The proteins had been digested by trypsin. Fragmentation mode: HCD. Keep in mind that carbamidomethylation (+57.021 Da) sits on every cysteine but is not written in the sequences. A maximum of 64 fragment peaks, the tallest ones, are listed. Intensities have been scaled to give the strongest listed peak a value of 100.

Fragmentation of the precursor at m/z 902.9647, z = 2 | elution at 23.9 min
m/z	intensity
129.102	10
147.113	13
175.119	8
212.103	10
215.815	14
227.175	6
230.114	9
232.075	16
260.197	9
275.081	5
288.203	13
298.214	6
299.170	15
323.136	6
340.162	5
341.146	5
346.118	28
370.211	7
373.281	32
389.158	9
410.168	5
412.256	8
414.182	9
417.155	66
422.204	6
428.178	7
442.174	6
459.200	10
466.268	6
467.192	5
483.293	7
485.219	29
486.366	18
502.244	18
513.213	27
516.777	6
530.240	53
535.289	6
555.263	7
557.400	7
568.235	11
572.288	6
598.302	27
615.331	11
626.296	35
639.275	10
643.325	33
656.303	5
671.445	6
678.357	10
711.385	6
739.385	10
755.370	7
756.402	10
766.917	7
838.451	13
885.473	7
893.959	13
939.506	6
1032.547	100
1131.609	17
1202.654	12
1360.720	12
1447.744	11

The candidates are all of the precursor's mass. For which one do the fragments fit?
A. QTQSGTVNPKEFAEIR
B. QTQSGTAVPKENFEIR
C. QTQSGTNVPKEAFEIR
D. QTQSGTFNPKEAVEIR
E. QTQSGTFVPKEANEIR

B, QTQSGTAVPKENFEIR.

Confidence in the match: very strong, 99%
Peak labels: 175.119 y1 | 288.203 y2 | 678.357 y5 | 1032.547 y8 | 516.777 y8²⁺ | 1131.609 y9 | 1202.654 y10 | 1360.720 y12 | 1447.744 y13 | 230.114 b2 | 212.103 b2-H2O | 340.162 b3-H2O | 341.146 b3-NH3 | 428.178 b4-NH3 | 656.303 b7-H2O | 755.370 b8-H2O | 893.959 prec-H2O²⁺